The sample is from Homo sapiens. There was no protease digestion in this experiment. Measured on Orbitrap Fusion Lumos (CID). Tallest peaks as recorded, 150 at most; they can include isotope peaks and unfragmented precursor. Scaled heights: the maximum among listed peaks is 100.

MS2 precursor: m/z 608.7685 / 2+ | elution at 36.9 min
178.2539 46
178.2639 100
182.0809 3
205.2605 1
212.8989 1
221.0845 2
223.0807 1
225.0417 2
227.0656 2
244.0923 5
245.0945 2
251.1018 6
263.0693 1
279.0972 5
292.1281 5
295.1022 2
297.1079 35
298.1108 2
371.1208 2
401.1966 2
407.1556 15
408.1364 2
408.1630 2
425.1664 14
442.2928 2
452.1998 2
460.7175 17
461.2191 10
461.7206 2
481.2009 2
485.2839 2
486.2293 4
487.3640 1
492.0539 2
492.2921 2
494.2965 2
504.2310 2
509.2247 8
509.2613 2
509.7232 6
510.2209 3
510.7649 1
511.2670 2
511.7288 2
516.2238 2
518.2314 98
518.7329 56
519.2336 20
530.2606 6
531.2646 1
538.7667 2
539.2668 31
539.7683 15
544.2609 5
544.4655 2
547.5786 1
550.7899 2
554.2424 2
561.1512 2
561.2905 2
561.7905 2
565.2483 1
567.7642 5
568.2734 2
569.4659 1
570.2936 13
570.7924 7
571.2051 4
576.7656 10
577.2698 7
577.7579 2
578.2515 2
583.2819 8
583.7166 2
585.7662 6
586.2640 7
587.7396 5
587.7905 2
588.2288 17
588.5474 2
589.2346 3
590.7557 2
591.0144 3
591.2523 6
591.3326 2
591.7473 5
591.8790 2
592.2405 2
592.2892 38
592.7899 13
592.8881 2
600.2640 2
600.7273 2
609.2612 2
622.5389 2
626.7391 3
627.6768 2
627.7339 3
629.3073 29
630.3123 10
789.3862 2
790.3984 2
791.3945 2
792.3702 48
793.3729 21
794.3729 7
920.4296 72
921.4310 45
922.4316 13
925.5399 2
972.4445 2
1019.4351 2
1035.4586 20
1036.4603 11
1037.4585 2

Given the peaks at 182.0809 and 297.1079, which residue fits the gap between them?
Gap: 115.0270 | Match: aspartate (D) | Residue mass: 115.0269

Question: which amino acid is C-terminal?
Tyrosine (Y)

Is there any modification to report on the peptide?
Yes. To report: oxidation on M1.

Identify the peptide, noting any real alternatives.
M(ox)PRDIYQDY
How sure: firm

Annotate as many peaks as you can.
182.08 → y1
244.09 → int QD
245.09 → int QD M+1
279.10 → y2-H2O
292.13 → int YQ
297.11 → y2
298.11 → y2 M+1
401.20 → b3
407.16 → y3-H2O
408.14 → y3-NH3
408.16 → y3-H2O M+1
425.17 → y3
452.20 → b7-NH3²⁺
460.72 → b7²⁺
461.22 → b7²⁺ M+1
461.72 → b7²⁺ M+2
509.22 → b8-H2O²⁺
509.72 → b8-H2O²⁺ M+1
510.22 → b8-H2O²⁺ M+2
516.22 → b4
518.23 → b8²⁺
518.73 → b8²⁺ M+1
519.23 → b8²⁺ M+2
571.21 → y4-NH3
576.77 → p-CH4SO²⁺
577.27 → p-CH4SO²⁺ M+1
588.23 → y4
589.23 → y4 M+1
629.31 → b5
630.31 → b5 M+1
792.37 → b6
793.37 → b6 M+1
794.37 → b6 M+2
920.43 → b7
921.43 → b7 M+1
922.43 → b7 M+2
972.44 → y7
1035.46 → b8
1036.46 → b8 M+1
1037.46 → b8 M+2

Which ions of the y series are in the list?
y1, y2, y3, y4 and y7.

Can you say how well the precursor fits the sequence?
m/z (calc) = 608.7688; error = -0.5 ppm.